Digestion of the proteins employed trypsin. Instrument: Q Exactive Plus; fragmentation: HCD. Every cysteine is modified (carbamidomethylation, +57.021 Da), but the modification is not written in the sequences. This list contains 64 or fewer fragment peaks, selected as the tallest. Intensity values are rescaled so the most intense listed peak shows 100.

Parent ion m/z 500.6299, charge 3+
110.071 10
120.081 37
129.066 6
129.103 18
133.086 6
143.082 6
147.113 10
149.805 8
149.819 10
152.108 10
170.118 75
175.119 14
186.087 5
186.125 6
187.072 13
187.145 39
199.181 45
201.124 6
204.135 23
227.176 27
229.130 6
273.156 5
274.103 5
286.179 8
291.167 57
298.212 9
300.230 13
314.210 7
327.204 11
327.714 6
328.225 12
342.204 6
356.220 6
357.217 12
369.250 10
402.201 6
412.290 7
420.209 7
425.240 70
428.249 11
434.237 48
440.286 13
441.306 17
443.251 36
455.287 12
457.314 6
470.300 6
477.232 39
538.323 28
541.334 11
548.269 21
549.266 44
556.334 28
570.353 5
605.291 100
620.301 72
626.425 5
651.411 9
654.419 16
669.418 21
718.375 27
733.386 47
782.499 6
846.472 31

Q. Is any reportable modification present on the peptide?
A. Yes. What should be reported: hydroxyisobutyrylation on K6.

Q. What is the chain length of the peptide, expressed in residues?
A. Number of residues: 14.

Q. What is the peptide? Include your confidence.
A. LLAAAK(+86.04)LLADSTAR
Certainty: 0.90
Other contenders: none found

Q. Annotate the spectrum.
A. 175.119 y1 | 199.181 a2 | 227.176 b2 | 229.130 y2-NH3 | 274.103 int ADS | 298.212 b3 | 327.204 int LAAA | 327.714 b6²⁺ | 357.217 int AAK(+86.04) | 369.250 b4 | 412.290 a5 | 425.240 y12³⁺ | 428.249 int AAAK(+86.04) | 434.237 y4 | 440.286 b5 | 441.306 int K(+86.04)LL | 470.300 int AAK(+86.04)L | 549.266 y5 | 620.301 y6 | 626.425 a6 | 654.419 b6 | 733.386 y7 | 846.472 y8